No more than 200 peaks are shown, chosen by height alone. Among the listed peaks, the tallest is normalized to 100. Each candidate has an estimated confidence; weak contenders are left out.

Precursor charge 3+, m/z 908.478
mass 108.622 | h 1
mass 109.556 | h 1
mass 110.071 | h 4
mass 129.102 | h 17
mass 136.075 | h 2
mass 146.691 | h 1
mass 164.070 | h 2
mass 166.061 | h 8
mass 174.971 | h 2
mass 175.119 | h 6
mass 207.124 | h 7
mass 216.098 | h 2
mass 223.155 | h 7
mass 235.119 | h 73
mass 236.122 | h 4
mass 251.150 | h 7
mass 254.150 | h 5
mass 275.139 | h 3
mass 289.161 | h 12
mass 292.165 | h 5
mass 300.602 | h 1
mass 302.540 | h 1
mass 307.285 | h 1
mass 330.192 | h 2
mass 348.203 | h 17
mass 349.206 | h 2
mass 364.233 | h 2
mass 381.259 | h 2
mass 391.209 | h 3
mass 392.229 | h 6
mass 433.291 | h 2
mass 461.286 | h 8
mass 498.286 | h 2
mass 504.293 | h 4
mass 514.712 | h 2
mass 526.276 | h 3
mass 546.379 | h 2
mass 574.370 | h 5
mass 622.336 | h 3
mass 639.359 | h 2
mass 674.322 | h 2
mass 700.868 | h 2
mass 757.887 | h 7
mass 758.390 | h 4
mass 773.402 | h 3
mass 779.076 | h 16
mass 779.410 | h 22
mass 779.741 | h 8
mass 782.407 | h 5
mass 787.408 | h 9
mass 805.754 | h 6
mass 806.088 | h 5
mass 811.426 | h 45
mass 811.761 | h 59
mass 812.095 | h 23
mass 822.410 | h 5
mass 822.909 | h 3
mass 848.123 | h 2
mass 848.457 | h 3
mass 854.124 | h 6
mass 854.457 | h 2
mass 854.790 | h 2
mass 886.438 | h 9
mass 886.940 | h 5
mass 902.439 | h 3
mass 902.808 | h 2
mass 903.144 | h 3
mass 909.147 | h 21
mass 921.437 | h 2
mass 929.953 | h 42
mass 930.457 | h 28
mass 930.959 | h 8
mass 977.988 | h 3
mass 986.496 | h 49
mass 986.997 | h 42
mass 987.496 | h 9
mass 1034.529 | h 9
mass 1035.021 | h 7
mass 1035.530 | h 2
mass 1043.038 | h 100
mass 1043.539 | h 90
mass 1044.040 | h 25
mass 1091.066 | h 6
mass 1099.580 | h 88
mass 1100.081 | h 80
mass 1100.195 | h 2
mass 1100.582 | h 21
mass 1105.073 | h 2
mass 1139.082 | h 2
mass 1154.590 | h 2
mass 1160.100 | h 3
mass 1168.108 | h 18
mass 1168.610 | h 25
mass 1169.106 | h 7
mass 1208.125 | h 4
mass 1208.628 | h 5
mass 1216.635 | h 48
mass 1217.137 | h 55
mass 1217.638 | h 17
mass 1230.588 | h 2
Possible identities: {"YKPHILLSQENTQIRDLQQENR": "99%"}
Modifications: none | Intensity explained: 90% | Measured neutral mass: 2722.412 Da
Marked peaks:
175.119 y1+
289.161 y2+
674.322 y5+
787.408 y6+
902.439 y7+
700.868 y11++
757.887 y12++
822.410 y13++
886.438 y14++
929.953 y15++
986.496 y16++
1043.038 y17++
1099.580 y18++
1168.108 y19++
779.076 y19+++
1216.635 y20++
811.426 y20+++
854.124 y21+++
292.165 b2+
526.276 b4+
639.359 b5+
1154.590 y9-NH3+
921.437 y15-NH3++
977.988 y16-NH3++
1034.529 y17-NH3++
1091.066 y18-NH3++
1208.125 y20-NH3++
275.139 b2-NH3+
622.336 b5-NH3+
498.286 a4+
902.808 p-NH3+++
207.124 internal PH-CO
216.098 internal SQ
223.155 internal HI-CO
235.119 internal PH
251.150 internal HI
348.203 internal PHI
364.233 internal HIL
461.286 internal PHIL
574.370 internal PHILL
110.071 immonium H
136.075 immonium Y
236.122 internal PH isotope
349.206 internal PHI isotope
758.390 y12++ isotope
779.410 y19+++ isotope
779.741 y19+++ 2nd isotope
811.761 y20+++ isotope
812.095 y20+++ 2nd isotope
822.909 y13++ isotope
854.457 y21+++ isotope
854.790 y21+++ 2nd isotope
886.940 y14++ isotope
903.144 p-NH3+++ isotope
930.457 y15++ isotope
930.959 y15++ 2nd isotope
986.997 y16++ isotope
987.496 y16++ 2nd isotope
1043.539 y17++ isotope
1044.040 y17++ 2nd isotope
1100.081 y18++ isotope
1100.582 y18++ 2nd isotope
1168.610 y19++ isotope
1169.106 y19++ 2nd isotope
1208.628 y20-NH3++ isotope
1217.137 y20++ isotope
1217.638 y20++ 2nd isotope

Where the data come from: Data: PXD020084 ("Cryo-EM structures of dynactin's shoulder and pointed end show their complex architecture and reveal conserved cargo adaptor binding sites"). Taxonomy: Homo sapiens. Purified dynactin crosslinked with BS3, acetone precipitated, reduced, alkylated, Lys-C/trypsin digested; crosslinks enriched by SCX or peptide SEC fractionation; nanoLC on 50 cm EASY-Spray column, Orbitrap Fusion Lumos data-dependent acquisition. Sample conditions: run type: fraction series; material: purified dynactin complex from brain; treatment: BS3 crosslinking; dose: 1.5 mM BS3; time: 2 hours crosslinking at 4 °C; extract: peptide size exclusion crosslink enrichment; fraction: SEC fraction 10. Protease for the digest: trypsin. Acquisition was done on Orbitrap Fusion Lumos.